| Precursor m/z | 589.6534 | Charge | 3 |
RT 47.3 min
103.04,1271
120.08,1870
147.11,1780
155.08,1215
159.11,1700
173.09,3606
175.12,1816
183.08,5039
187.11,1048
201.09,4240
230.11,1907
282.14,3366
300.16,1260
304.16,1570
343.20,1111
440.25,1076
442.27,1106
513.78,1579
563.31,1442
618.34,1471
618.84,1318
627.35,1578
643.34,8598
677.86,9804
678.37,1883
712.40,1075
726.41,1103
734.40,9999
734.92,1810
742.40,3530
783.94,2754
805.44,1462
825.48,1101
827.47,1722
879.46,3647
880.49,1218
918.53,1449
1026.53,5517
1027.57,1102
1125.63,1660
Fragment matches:
175.12	y1 +R
304.16	y2 +E
643.34	y5 +PLE
742.40	y6 +V
879.46	y7 +H
440.25	y7^2
1026.53	y8 +F
513.78	y8^2
563.31	y9^2 +V
627.35	y10^2 +Q
677.86	y11^2 +T
734.40	y12^2 +I
783.94	y13^2 +V
201.09	b2 +(ac)-AS
300.16	b3 +V
183.08	b2-H2O
282.14	b3-H2O
173.09	a2
159.11	SV-CO internal
187.11	SV internal
230.11	TQ internal
120.08	Imm-F
Rank 1: (ac)-ASVITQVFHVPLEER (high)
Error: +1.2 ppm | Backbone bonds with an ion: 11 of 14 | Species: Homo sapiens | Order not fixed by the main ion series: A1-S2, P11-E13

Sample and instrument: The biological material was derived from Homo sapiens. The proteins had been digested by trypsin. MS2 fragmentation method: HCD.